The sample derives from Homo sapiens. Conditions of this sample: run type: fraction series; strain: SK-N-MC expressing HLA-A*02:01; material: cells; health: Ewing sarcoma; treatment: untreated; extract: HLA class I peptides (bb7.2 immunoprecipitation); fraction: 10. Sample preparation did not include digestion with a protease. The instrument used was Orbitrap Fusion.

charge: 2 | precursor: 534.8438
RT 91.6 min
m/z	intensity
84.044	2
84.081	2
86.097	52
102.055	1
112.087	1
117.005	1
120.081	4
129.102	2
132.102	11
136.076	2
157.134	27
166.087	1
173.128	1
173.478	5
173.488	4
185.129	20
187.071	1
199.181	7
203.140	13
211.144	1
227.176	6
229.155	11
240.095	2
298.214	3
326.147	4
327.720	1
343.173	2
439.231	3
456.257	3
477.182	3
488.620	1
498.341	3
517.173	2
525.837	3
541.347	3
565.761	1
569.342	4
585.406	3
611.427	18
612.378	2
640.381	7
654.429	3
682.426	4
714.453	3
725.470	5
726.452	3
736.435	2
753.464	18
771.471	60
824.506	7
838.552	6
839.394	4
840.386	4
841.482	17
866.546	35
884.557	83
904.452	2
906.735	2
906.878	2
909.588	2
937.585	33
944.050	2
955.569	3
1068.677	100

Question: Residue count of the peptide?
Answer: The peptide is 10 residues long.

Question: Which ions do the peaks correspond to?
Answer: 1068.677 p, 884.557 y_8, 771.471 y_7, 86.097 imm(L/I), 866.546 b_8, 937.585 b_9, 157.134 a_2, 185.129 b_2, 753.464 b_7, 203.140 y_2, 132.102 y_1, 199.181 internal-LL-CO, 640.381 b_6, 227.176 internal-LL, 838.552 a_8, 725.470 a_7, 456.257 internal-LGER, 714.453 y_6, 525.837 p-H2O++, 298.214 b_3, 585.406 y_5, 343.173 internal-GER, 909.588 a_9, 84.044 imm(E-H2O), 736.435 b_7-NH3, 102.055 imm(E), 112.087 imm(R-NH3), 187.071 internal-GE

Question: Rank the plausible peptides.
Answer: ALLGERLLAL
Reliability: confident
Runners-up: none

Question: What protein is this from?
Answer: Serum paraoxonase/arylesterase 2 (PON2, Q15165), residues 15 to 24.

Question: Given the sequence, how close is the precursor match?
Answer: The calculated m/z comes out at 534.8424, for an error of +2.6 ppm.

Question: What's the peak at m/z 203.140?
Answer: mz=203.140; ion=y_2; description=the last 2 residues (AL), charge 1+

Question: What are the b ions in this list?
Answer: b2, b3, b6, b7, b8 and b9.